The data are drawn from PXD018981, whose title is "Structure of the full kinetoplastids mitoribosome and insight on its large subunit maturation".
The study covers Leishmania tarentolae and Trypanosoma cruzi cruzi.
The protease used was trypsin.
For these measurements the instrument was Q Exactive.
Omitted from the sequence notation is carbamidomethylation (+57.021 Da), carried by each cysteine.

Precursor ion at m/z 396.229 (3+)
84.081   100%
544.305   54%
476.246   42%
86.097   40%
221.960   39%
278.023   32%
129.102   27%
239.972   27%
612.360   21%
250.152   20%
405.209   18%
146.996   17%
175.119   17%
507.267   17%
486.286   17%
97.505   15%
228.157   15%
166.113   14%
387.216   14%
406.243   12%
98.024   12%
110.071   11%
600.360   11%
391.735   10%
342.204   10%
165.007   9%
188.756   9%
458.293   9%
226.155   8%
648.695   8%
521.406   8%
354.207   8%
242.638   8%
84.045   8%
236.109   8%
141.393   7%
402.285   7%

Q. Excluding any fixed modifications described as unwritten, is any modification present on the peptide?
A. None to report.

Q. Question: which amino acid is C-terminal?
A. Residue: arginine (R).

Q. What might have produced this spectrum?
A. VMRVPKATER (confidence 0.99)

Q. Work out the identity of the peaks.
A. imm. E-H2O at 84.045; imm. K-NH3 at 84.081; y1 at 175.119; b3 at 387.216; b7^2 at 391.735; y3 at 405.209; a4 at 458.293; y4 at 476.246; b4 at 486.286; y9^2 at 544.305

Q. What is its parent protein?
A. Uncharacterized protein (LtaPh_1311000, A0A640KBD2, Leishmania tarentolae), residues 351 to 360 (other genes whose proteins hold it: 1).

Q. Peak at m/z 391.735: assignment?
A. m/z 391.735 is due to b7^2, that is, the first 7 residues (VMRVPKA), charge 2+.

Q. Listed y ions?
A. y1, y3, y4 and y9.

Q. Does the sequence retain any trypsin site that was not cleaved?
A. Total missed: 2 (after R3 and K6).